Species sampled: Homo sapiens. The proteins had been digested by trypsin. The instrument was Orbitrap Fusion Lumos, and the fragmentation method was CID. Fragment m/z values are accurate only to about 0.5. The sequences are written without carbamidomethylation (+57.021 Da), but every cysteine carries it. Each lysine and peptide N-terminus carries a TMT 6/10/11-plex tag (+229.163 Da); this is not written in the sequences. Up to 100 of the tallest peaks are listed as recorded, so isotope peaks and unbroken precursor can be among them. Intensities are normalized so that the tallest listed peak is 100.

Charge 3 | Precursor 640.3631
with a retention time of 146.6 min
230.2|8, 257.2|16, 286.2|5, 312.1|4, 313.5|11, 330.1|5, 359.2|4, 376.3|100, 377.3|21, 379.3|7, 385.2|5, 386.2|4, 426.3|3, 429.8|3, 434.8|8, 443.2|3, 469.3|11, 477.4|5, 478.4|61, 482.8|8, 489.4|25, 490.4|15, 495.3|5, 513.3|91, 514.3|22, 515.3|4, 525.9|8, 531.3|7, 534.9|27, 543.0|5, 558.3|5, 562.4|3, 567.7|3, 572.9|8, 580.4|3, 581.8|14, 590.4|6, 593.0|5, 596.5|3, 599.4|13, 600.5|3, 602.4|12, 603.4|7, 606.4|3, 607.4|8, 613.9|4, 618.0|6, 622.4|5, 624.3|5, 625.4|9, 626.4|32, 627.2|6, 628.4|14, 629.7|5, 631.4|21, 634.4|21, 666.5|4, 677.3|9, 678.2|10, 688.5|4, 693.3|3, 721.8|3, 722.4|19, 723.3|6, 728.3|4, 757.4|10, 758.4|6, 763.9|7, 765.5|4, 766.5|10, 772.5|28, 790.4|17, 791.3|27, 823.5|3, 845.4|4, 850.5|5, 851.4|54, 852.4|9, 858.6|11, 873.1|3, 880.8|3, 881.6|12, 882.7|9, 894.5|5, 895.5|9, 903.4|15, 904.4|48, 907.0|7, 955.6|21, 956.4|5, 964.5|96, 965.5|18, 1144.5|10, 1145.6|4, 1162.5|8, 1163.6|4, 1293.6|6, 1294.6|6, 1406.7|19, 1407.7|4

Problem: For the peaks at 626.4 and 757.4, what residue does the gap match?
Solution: The step is 131.0; methionine (M) has residue mass 131.0 and matches it.

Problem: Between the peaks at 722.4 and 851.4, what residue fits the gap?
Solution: The gap comes to 129.0. The residue that fits is glutamate (E), residue mass 129.0.

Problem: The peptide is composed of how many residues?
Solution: Residues: 12.

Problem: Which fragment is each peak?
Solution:
- 376.3: y1
- 513.3: y2
- 257.2: y2^2+
- 626.4: y3
- 757.4: y4
- 379.3: y4^2+
- 858.6: y5
- 429.8: y5^2+
- 955.6: y6
- 478.4: y6^2+
- 534.9: y7^2+
- 599.4: y8^2+
- 607.4: b3
- 722.4: b4
- 851.4: b5
- 964.5: b6
- 482.8: b6^2+
- 531.3: b7^2+
- 1162.5: b8
- 581.8: b8^2+
- 1293.6: b9
- 1406.7: b10
- 772.5: b11^2+
- 359.2: y1-17
- 495.3: y2-18
- 469.3: y6-18^2+
- 572.9: b8-18^2+
- 634.4: precursor-18^3+
- 377.3: y1 M+1
- 514.3: y2 M+1
- 627.2: y3 M+1
- 723.3: b4 M+1
- 758.4: y4 M+1
- 852.4: b5 M+1
- 956.4: y6 M+1
- 965.5: b6 M+1
- 1163.6: b8 M+1
- 1294.6: b9 M+1

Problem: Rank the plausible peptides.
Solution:
1. YTLDELPTMLHK, probability 99%

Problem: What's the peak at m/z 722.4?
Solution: The annotation at m/z 722.4 is b4, which stands for the first 4 residues (YTLD), charge 1+.

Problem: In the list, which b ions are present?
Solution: b3, b4, b5, b6, b7, b8, b9, b10 and b11.

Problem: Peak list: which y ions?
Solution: y1, y2, y3, y4, y5, y6, y7 and y8.